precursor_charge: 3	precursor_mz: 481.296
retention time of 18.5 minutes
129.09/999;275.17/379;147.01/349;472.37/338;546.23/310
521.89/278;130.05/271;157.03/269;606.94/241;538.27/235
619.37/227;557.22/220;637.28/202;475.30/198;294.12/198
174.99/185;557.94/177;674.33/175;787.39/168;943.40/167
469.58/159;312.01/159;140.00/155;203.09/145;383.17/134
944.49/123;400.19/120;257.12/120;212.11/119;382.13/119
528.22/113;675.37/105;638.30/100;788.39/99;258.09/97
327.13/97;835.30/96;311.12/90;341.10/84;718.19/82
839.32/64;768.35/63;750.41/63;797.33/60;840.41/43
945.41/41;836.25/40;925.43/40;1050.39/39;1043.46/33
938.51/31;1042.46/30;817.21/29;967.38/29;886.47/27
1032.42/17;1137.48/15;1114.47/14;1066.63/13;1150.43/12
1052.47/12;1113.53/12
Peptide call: QTVAVGVIKGVDKK
Confidence: 99%
Modifications: none
Explained intensity: 67%
Backbone bonds with an ion: 11 of 13
Precursor neutral mass: 1440.866 Da
Residues whose order the peaks leave open: Q1-T2, G10-V11
Fragment annotation:
- y1-H2O, 129.09
- y1, 147.01
- b2-H2O, 212.11
- y2-H2O, 257.12
- y2, 275.17
- b3-H2O, 311.12
- b3-NH3, 312.01
- b4-H2O, 382.13
- b4-NH3, 383.17
- b4, 400.19
- y9(2+), 472.37
- precursor-H2O(3+), 475.30
- y10(2+), 521.89
- y5-H2O or a6, 528.22
- b6-H2O, 538.27
- y5, 546.23
- y11(2+), 557.22
- y12(2+), 606.94
- b7-H2O, 637.28
- b7-H2O isotope, 638.30
- y6, 674.33
- b8-H2O, 750.41
- b8, 768.35
- y7, 787.39
- y7 isotope, 788.39
- y8, 886.47
- y9, 943.40
- y9 isotope, 944.49
- y10, 1042.46
- b11, 1052.47
- y11, 1113.53

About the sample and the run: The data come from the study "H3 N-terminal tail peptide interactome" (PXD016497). Taxonomy: Xenopus laevis. Sample conditions: material: egg extract; extract: biotinylated H3.3 N-terminal tail peptide pull-down, streptavidin beads. Digested with trypsin. Fragment spectra were generated by HCD and measured on Orbitrap Fusion. Fragment tolerance: 0.5 m/z.